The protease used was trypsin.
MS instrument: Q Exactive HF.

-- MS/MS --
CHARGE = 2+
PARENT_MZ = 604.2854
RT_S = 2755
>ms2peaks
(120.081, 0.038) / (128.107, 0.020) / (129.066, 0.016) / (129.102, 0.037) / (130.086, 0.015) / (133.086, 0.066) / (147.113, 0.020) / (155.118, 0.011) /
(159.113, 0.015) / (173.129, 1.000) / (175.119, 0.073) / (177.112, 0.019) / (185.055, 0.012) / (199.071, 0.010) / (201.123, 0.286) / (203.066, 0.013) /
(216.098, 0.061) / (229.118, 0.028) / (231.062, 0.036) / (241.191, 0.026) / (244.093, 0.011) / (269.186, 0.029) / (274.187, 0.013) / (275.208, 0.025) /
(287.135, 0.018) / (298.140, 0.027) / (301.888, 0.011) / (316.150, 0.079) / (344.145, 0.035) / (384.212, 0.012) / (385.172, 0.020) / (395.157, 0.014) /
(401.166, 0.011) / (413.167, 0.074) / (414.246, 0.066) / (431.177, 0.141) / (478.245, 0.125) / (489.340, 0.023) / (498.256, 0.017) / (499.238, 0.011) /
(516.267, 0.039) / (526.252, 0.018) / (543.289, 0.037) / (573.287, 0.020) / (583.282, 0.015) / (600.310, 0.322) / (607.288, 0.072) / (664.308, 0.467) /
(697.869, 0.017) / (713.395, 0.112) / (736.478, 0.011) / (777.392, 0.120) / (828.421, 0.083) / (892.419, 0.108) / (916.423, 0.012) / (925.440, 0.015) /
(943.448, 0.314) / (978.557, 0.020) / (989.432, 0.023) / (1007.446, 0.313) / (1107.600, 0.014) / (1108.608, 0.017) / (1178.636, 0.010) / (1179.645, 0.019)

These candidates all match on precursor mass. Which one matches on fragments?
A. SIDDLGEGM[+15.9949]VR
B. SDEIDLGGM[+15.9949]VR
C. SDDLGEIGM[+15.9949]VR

The peptide is SIDDLGEGM[+15.9949]VR (A). Matched ions (b and y): 11 for A, 4 for B and 6 for C.

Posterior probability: 99%
Assigned peaks:
173.129 a2
175.119 y1
201.123 b2
203.066 internal-DD-CO
229.118 internal-ID
231.062 internal-DD
244.093 internal-GEG
274.187 y2
298.140 b3-H2O
316.150 b3
344.145 internal-IDD
401.166 internal-DDLG
413.167 b4-H2O
414.246 y4-CH4SO
431.177 b4
478.245 y4
526.252 b5-H2O
543.289 y5-CH4SO
600.310 y6-CH4SO
607.288 y5
664.308 y6
713.395 y7-CH4SO
777.392 y7
828.421 y8-CH4SO
892.419 y8
943.448 y9-CH4SO
989.432 y9-H2O
1007.446 y9